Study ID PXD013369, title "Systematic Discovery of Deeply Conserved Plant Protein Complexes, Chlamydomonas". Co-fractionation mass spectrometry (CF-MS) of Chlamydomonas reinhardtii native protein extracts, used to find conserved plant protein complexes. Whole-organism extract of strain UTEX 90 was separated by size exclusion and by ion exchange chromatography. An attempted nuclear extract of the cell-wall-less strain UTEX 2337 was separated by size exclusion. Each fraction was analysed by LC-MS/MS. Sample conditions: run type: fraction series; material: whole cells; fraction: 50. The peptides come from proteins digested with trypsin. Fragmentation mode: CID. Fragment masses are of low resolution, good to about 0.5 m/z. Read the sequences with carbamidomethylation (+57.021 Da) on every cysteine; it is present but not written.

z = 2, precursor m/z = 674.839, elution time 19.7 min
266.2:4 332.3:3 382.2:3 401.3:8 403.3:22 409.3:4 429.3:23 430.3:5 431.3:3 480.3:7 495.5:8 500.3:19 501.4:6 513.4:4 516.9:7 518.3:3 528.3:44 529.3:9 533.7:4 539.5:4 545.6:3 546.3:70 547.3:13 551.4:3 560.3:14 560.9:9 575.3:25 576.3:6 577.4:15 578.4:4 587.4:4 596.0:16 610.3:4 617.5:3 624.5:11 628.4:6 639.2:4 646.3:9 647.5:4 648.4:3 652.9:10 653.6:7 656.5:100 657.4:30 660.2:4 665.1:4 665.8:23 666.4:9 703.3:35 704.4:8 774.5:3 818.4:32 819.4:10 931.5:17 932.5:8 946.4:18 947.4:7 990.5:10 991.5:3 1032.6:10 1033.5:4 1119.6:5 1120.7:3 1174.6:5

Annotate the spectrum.
403.3 y3; 518.3 y4; 575.3 y5; 703.3 y6; 818.4 y7; 931.5 y8; 1032.6 y9; 516.9 y9^2+; 1119.6 y10; 560.3 y10^2+; 596.0 y11^2+; 624.5 y12^2+; 646.3 b7; 774.5 b8; 946.4 b10; 1174.6 b12; 500.3 y4-H2O; 513.4 b6-H2O; 628.4 b7-H2O; 665.8 parent-H2O^2+; 501.4 y4-H2O isotope; 576.3 y5 isotope; 647.5 b7 isotope; 704.4 y6 isotope; 819.4 y7 isotope; 932.5 y8 isotope; 947.4 b10 isotope; 1033.5 y9 isotope; 1120.7 y10 isotope

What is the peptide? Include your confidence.
TGASTLDKGDVER (prob. 99%)

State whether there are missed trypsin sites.
missed=1; after K8.

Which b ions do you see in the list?
b7, b8, b10 and b12.

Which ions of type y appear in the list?
y3, y4, y5, y6, y7, y8, y9, y10, y11 and y12.

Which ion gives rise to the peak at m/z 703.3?
Identity of m/z 703.3: y6 - the last 6 residues (KGDVER), charge 1+.